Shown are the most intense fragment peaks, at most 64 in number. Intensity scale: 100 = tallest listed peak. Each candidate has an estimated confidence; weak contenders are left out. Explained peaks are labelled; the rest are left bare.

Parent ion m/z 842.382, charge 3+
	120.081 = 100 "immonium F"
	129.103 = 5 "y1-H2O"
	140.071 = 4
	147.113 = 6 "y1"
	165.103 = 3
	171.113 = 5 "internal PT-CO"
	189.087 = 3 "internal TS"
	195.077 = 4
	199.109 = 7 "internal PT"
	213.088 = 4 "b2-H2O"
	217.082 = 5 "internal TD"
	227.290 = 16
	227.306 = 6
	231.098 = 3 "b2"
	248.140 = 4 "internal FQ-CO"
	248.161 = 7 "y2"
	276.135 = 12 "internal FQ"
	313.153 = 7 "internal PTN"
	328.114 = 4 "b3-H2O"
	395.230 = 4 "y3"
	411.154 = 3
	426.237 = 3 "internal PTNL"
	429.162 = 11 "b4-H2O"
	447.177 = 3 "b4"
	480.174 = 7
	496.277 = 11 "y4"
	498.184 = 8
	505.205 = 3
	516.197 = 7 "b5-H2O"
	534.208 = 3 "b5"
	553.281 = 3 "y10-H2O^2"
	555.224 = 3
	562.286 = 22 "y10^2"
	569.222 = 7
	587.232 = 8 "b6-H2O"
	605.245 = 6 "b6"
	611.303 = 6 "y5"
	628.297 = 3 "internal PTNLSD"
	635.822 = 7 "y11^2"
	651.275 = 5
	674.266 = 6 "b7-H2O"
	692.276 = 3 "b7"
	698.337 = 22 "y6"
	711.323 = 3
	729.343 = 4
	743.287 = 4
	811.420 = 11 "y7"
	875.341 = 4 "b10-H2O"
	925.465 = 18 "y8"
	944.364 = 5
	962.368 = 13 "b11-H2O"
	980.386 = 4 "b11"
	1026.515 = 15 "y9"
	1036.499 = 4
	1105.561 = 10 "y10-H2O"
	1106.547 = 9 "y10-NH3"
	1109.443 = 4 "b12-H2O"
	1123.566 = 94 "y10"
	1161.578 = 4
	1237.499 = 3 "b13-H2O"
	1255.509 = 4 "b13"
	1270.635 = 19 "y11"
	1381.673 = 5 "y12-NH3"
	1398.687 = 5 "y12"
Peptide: ETDTSASSGGSFQFPTNLSDTFTK
Confidence: 0.99
Competing matches: none
Molecular formula: C108H161N27O43; Explained intensity: 85%; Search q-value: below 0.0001; Measured neutral mass: 2524.124 Da; Order not fixed by the main ion series: E1-T2, D3-T4, S8-S11

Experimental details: Sample species: Arabidopsis thaliana. The sample was digested using trypsin. Run on Orbitrap Exploris 480, fragmented with HCD.